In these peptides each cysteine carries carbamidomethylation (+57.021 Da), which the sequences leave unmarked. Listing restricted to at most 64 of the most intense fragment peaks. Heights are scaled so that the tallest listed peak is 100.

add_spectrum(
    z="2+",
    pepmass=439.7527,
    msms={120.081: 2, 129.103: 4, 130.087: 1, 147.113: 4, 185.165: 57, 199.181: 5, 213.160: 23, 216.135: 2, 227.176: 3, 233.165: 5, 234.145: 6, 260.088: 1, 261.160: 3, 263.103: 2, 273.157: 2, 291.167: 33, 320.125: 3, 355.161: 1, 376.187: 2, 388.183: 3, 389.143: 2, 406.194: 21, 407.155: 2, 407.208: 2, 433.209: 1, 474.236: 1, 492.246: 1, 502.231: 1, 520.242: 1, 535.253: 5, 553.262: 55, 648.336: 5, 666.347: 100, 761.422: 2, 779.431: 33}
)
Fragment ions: 147.113 y1, 234.145 y2, 291.167 y3, 406.194 y4, 553.262 y5, 666.347 y6, 779.431 y7, 213.160 b2, 129.103 y1-18, 130.087 y1-17, 216.135 y2-18, 273.157 y3-18, 388.183 y4-18, 535.253 y5-18, 648.336 y6-18, 761.422 y7-18, 185.165 a2, 199.181 internal LI-28, 227.176 internal LI, 233.165 internal IF-28, 260.088 internal DGS, 261.160 internal IF, 263.103 internal FD, 320.125 internal FDG, 376.187 internal IFD, 407.155 internal FDGS, 433.209 internal IFDG, 120.081 imm F
Peptide: VLIFDGSK - 99%
Modifications: none; Share of listed intensity explained: 97%; Observed mass: 877.491 Da; Order taken from the database: none

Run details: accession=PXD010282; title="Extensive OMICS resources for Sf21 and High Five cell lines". Species listed for the study: Spodoptera frugiperda and Trichoplusia ni. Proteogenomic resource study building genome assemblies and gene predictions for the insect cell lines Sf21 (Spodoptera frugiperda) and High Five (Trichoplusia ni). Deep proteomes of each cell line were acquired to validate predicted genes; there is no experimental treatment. Sample details: strain: High Five; material: cells; extract: tryptic peptides, high pH reversed-phase prefractionated; method: MaxQuant Andromeda peak list, HCD FTMS. Digestion enzyme: trypsin. Fragment peaks have been charge-reduced to 1+ wherever their charge could be determined.